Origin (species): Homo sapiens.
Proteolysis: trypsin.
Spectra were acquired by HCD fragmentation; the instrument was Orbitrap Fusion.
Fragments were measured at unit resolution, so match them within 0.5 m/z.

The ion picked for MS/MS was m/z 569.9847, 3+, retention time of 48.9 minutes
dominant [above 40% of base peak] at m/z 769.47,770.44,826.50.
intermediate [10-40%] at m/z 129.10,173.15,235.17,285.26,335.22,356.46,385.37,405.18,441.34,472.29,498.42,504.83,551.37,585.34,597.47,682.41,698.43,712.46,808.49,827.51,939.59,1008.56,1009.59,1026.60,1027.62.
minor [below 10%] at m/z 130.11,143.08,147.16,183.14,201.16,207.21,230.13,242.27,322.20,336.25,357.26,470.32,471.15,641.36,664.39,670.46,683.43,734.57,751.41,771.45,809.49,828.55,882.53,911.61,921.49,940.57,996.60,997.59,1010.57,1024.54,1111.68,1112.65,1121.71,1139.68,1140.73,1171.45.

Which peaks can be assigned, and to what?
{"b(2)": 129.10, "y(1)": 147.16, "y(2)-H2O": 230.13, "b(3)": 242.27, "y(5)++": 285.26, "y(3)": 335.22, "b(9)++ or y(7)++": 385.37, "y(4)": 472.29, "b(6)": 498.42, "b(12)-H2O++": 504.83, "y(5)-H2O or y(17)+++": 551.37, "b(7)": 597.47, "y(13)++": 641.36, "y(6)-H2O": 664.39, "y(6)": 682.41, "y(6) isotope": 683.43, "b(8)": 712.46, "y(7)-H2O or b(9)-H2O": 751.41, "y(7) or b(9)": 769.47, "b(10)-H2O": 808.49, "b(10)": 826.50, "b(10) isotope": 827.51, "y(8)": 882.53, "y(9) or b(11)": 939.59, "y(10)": 996.60, "y(10) isotope": 997.59, "b(12)-H2O": 1008.56, "b(12)-H2O isotope": 1009.59, "b(12)": 1026.60, "b(12) isotope": 1027.62, "y(11)": 1111.68, "y(11) isotope": 1112.65, "b(13)-H2O": 1121.71, "b(13)": 1139.68, "b(13) isotope": 1140.73}

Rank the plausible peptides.
GALKGAVDGGLSIPHSTK (high, 99%)

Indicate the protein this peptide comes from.
Large ribosomal subunit protein uL18 (RPL5, P46777), residues 161 to 178.

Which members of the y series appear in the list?
y1, y3, y4, y5, y6, y8, y10, y11 and y13.

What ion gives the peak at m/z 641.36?
The signal at m/z 641.36 is annotated y(13)++: the last 13 residues (AVDGGLSIPHSTK), charge 2+.